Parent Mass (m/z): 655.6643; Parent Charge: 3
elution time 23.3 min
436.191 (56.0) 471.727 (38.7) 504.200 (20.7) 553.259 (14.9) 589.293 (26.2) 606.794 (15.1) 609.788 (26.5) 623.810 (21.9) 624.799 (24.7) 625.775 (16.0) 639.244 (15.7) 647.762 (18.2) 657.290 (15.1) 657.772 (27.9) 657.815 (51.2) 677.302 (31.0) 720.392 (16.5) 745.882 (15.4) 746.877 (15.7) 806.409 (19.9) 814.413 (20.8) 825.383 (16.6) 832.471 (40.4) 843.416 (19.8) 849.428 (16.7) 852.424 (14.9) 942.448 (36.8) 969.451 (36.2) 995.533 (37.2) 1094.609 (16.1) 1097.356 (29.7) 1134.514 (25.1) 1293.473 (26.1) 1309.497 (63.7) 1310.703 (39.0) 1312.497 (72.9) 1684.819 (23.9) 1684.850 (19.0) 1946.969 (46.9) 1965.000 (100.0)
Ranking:
#1 VTHHSN[+0.9840]GHVYLTIKDDK [fairly high, 95%]
Molecular formula: C86H133N25O28
Monoisotopic mass: 1963.9752 Da
Precursor mass error: -2.1 ppm
Matched intensity: 23%
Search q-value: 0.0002
Taxon: Caulobacter vibrioides
Measured neutral mass: 1963.971 Da
Order taken from the database: V1-H3, S5-N6, G7-H8, T12-D15, D16-K17
Assignments:
ion	m/z
b8^2	436.19
y7	832.47
y8	995.53
b6	677.30
b11^2	623.81
y14^2	814.41
b15-H2O^2	843.42
y9	1094.61
y13^2	745.88
b15^2	852.42

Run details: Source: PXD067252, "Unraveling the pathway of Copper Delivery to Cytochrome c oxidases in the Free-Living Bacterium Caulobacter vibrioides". Derived from Caulobacter vibrioides NA1000. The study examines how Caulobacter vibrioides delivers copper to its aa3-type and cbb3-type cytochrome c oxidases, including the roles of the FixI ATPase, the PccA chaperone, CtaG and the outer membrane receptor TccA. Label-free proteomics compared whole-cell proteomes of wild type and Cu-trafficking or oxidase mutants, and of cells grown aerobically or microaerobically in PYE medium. Peptides were produced with trypsin as the protease. Which instrument? timsTOF Pro.